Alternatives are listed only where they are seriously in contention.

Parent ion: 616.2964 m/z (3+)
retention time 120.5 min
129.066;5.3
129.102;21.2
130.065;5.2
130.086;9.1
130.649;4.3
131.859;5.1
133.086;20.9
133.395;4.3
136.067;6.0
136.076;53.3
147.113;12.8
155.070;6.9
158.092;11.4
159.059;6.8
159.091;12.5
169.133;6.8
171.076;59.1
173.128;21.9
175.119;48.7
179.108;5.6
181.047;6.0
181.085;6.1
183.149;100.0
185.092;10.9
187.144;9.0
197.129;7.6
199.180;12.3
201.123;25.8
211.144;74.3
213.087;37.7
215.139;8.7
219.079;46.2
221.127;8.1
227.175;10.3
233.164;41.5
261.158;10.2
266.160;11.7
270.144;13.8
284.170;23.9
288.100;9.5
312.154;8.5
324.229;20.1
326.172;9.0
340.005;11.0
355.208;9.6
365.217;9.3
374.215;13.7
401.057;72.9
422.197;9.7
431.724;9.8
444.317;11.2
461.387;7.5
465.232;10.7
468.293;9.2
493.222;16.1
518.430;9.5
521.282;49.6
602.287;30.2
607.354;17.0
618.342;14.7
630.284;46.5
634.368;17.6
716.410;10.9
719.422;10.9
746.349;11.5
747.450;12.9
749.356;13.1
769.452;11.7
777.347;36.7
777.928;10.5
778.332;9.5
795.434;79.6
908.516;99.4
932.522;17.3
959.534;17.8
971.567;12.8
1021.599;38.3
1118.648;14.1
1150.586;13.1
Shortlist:
1) DMSSIYSMYSTLLAHK (prob. 90%)
PTMs: none | Chemical formula: C81H127N19O26S2 | Theoretical neutral mass: 1845.8641 Da | Error: +1.8 ppm | Share of listed intensity explained: 15% | Bonds covered: 7 of 15 | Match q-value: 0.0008 | Source protein: Small subunit processome component 20 homolog (UTP20, O75691) | Measured neutral mass: 1845.867 Da
Interpreted peaks:
136.076,imm. Y
219.079,a2+
284.170,y2+
129.102,y1-H2O+
932.522,y8+
1150.586,y10+
147.113,y1+
266.160,y2-H2O+
769.452,y7+
355.208,y3+
468.293,y4+
130.086,y1-NH3+
Probably co-isolated: IPILSTFLTAR/2 at m/z 616.37, with y1+ 175.119, b2+ 211.144, b3+ 324.229, y5+ 607.354, y7+ 795.434, y8+ 908.516, y9+ 1021.599, y10+ 1118.648

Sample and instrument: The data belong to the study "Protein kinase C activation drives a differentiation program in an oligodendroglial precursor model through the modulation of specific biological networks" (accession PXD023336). Sample species: Homo sapiens. Sample conditions: strain: MO3.13 oligodendroglial cell line; material: cells; treatment: untreated control; medium: DMEM high glucose with 10% FBS. Proteins were cut into peptides with trypsin. Fragmentation by HCD; spectra measured on Q Exactive.